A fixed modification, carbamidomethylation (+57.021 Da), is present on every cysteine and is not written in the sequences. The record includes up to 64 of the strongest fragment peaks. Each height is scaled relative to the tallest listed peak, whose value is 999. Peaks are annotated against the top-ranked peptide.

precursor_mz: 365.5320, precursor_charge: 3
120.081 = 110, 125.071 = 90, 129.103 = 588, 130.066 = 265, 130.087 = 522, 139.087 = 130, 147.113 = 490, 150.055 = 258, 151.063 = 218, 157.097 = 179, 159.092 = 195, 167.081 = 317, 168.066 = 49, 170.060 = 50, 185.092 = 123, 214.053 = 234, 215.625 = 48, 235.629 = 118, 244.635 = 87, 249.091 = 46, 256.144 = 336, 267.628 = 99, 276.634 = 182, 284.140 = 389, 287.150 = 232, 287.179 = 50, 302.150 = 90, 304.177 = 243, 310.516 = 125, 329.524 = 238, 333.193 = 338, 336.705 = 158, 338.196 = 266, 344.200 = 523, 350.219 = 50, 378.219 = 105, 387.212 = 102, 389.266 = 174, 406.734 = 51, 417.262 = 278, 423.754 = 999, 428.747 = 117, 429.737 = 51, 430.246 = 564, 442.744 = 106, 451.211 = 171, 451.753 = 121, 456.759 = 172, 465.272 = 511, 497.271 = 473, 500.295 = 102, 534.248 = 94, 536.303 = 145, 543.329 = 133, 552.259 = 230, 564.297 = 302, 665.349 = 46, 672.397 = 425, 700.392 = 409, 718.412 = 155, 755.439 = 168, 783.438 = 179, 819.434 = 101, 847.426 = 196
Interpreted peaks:
147.113  y_1
333.193  y_2
430.246  y_3
215.625  y_3 2+
543.329  y_4
350.219  y_5 2+
423.754  y_6 2+
497.271  y_7 2+
249.091  b_2
552.259  b_4
276.634  b_4 2+
665.349  b_5
129.103  y_1-H2O
130.087  y_1-NH3
465.272  y_7-CH4SO 2+
185.092  b_2-CH4SO
534.248  b_4-H2O
267.628  b_4-H2O 2+
344.200  parent-CH4SO 3+
417.262  int. FRI
451.211  int. M[+15.9949]FR
564.297  int. M[+15.9949]FRI
120.081  imm. F
159.092  imm. W
Interpretation: TM[+15.9949]FRIPWK (prob. 0.99)
Molecular formula: C52H79N13O11S
Mass error: -0.1 ppm
Explained intensity: 50%
Protein match: Interferon regulatory factor 9 (IRF9, Q00978)
Protein's organism: Homo sapiens
Measured neutral mass: 1093.574 Da

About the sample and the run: The sample analysed here came from Homo sapiens. The proteins had been digested by trypsin. Fragmentation used: HCD.